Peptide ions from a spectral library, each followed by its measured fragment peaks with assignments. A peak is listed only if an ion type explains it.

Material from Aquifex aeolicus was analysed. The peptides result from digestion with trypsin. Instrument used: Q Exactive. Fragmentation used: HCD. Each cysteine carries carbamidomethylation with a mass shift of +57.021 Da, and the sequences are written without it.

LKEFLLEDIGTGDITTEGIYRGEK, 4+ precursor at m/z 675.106
331.127 / 96 "internal GTGD"
518.299 / 96 "b4"
577.295 / 184 "y10++"
631.382 / 136 "b5"
633.839 / 121 "y11++"
652.343 / 140 "y5"
719.857 / 347 "y13++"
744.467 / 144 "b6"
761.375 / 414 "y14-H2O++"
770.386 / 178 "y14++"
789.890 / 319 "y15-H2O++"
798.896 / 999 "y15++"
822.446 / 307 "y7"
855.435 / 131 "y16++"
904.448 / 109 "y17-NH3++"
912.957 / 133 "y17++"
913.460 / 163 "y17++ isotope"
951.485 / 165 "y8"
988.534 / 468 "b8"
1052.537 / 225 "y9"
1153.583 / 285 "y10"
1521.737 / 105 "y14-H2O"
Assignment confidence: 99%

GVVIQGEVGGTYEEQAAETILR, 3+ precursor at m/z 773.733
157.098 / 192 "b2"
175.119 / 271 "y1"
185.165 / 337 "internal VI-CO"
201.124 / 274 "internal EV-CO"
213.160 / 336 "internal VI"
229.119 / 147 "internal EV"
256.165 / 605 "b3"
288.200 / 137 "y2"
497.306 / 170 "b5"
502.337 / 175 "y4"
631.380 / 480 "y5"
683.376 / 185 "b7"
702.416 / 999 "y6"
901.511 / 391 "y8"
979.520 / 200 "b11-H2O"
1030.563 / 294 "y9"
1159.593 / 212 "y10"
1322.661 / 265 "y11"
Assignment confidence: 99%

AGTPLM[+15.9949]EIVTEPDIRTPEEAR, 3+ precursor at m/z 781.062
175.119 / 192 "y1"
183.149 / 299 "internal PL-CO"
185.165 / 185 "internal IV-CO"
211.144 / 127 "internal PL"
213.159 / 135 "internal IV"
215.139 / 483 "internal EI-CO"
243.133 / 125 "internal EI"
486.266 / 999 "y8++"
592.308 / 291 "y10++"
656.828 / 139 "y11++"
704.695 / 718 "y18+++"
707.346 / 269 "y12++"
756.888 / 452 "y13++"
775.394 / 156 "prec-NH3+++"
877.949 / 284 "y15++"
919.476 / 318 "b17++"
951.464 / 482 "y16++"
1008.007 / 219 "y17++"
1056.528 / 212 "y18++"
Assignment confidence: 99%

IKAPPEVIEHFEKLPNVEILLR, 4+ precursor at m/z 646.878
169.097 / 210 "internal AP"
175.119 / 175 "y1"
242.186 / 355 "b2"
295.213 / 93 "b3-H2O"
313.223 / 251 "b3"
401.288 / 73 "y3"
477.293 / 278 "y8++"
514.371 / 142 "y4"
568.821 / 138 "y19++++"
569.075 / 204 "y19++++ isotope"
643.414 / 233 "y5"
695.874 / 69 "b12++"
725.746 / 254 "y18+++"
742.487 / 136 "y6"
758.095 / 905 "y19+++"
781.780 / 153 "y20+++"
782.110 / 258 "y20+++ isotope"
804.459 / 101 "y13++"
856.516 / 105 "y7"
925.529 / 113 "y15++"
953.579 / 999 "y8"
975.074 / 74 "y16++"
1039.581 / 82 "y17++"
1066.658 / 175 "y9"
1088.112 / 878 "y18++"
Assignment confidence: 99%